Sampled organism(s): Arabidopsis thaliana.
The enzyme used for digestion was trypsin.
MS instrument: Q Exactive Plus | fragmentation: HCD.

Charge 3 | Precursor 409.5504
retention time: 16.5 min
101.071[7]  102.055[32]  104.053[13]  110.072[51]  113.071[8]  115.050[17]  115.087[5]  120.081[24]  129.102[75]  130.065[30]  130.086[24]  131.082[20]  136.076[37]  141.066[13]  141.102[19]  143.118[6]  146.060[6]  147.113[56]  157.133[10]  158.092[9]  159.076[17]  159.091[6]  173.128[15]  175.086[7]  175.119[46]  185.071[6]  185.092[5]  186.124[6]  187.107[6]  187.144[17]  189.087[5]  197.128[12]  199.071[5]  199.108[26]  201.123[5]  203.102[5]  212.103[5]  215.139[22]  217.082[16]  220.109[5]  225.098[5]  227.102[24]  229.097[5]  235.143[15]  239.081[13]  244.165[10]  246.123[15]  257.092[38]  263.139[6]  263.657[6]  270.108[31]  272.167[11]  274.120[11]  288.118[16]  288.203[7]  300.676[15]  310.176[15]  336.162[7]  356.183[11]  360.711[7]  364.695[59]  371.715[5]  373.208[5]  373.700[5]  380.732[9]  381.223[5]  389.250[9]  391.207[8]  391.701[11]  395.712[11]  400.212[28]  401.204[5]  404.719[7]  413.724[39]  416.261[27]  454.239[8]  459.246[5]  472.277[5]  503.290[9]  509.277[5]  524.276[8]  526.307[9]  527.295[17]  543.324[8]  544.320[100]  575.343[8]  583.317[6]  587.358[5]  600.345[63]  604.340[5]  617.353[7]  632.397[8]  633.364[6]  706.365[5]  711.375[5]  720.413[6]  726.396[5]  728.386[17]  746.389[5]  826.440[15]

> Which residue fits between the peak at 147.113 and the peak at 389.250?
They sit 242.137 apart, and that matches lysine (K) with a diglycine remnant of ubiquitin (residue mass 242.138).

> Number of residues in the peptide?
It has 10 residues.

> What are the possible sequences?
* ASEIPEPNK[GG]K (99%)

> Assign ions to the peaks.
129.102 = y1-H2O | 600.345 = y4 | 147.113 = y1 | 413.724 = y6 2+ | 102.055 = imm. E | 270.108 = b3-H2O | 130.086 = y1-NH3 | 131.082 = a2 | 159.076 = b2 | 288.118 = b3 | 826.440 = y6 | 300.676 = y4 2+ | 141.066 = b2-H2O | 503.290 = y3 | 389.250 = y2 | 454.239 = internal-PNK[GG] | 404.719 = y6-H2O 2+ | 583.317 = y4-NH3 | 711.375 = y5-H2O | 401.204 = b4 | 373.208 = a4

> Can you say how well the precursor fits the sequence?
The calculated m/z equals 409.5507; accordingly, the error equals -0.7 ppm.

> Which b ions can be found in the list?
b2, b3 and b4.

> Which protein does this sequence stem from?
YTH domain-containing protein ECT2 (ECT2, Q9LJE5), residues 26 to 35 (other genes whose proteins hold it: 1).

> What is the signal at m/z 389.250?
Assignment for m/z 389.250: y2, i.e. the last 2 residues (KK), charge 1+.